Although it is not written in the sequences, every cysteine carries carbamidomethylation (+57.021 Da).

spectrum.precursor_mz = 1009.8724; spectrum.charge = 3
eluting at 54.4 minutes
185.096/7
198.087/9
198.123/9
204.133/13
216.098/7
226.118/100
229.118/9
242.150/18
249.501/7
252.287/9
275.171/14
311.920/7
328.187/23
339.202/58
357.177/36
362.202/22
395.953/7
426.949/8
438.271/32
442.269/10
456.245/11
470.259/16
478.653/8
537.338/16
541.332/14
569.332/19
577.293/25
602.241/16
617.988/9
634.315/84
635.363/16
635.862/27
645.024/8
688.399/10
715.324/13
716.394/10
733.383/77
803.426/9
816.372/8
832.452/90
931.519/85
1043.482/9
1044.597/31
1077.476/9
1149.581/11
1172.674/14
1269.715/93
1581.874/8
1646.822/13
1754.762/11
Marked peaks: 204.13 is y_2 +GK; 275.17 is y_3 +A; 362.20 is y_4 +S; 577.29 is y_6 +SQ; 634.32 is y_7 +G; 733.38 is y_8 +V; 832.45 is y_9 +V; 931.52 is y_10 +V; 1044.60 is y_11 +I; 1269.72 is y_13 +PQ; 635.36 is y_13++; 242.15 is b_2 +LQ; 357.18 is b_3 +D; 470.26 is b_4 +L; 569.33 is b_5 +V; 716.39 is b_6 +F; 442.27 is a_4; 541.33 is a_5; 688.40 is a_6; 198.09 is internal NT-H2O; 198.12 is internal PQ-CO; 216.10 is internal NT; 226.12 is internal PQ; 229.12 is internal DL; 328.19 is internal DLV; 339.20 is internal LPQ; 438.27 is internal PQIV; 456.25 is internal QDLV; 537.34 is internal PQIVV
Proposed peptide: LQDLVFNTIGNDSLDLPQIVVVGSQSAGK [99%]
Modifications: none
Monoisotopic mass: 3026.5924 Da
Error: +1.0 ppm
Bond coverage: 15 of 28
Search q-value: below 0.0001
Measured neutral mass: 3026.595 Da

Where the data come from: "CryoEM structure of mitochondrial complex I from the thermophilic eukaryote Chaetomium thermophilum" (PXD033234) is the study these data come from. In terms of species, the sample is from Thermochaetoides thermophila. Mitochondrial complex I was purified from the thermophilic fungus Chaetomium thermophilum for a cryo-EM structure study. A single proteomic run checks the protein composition of the purified complex. Sample conditions: material: purified mitochondrial complex I. The proteins had been digested by trypsin. Recorded with HCD fragmentation (instrument: Orbitrap Fusion Lumos).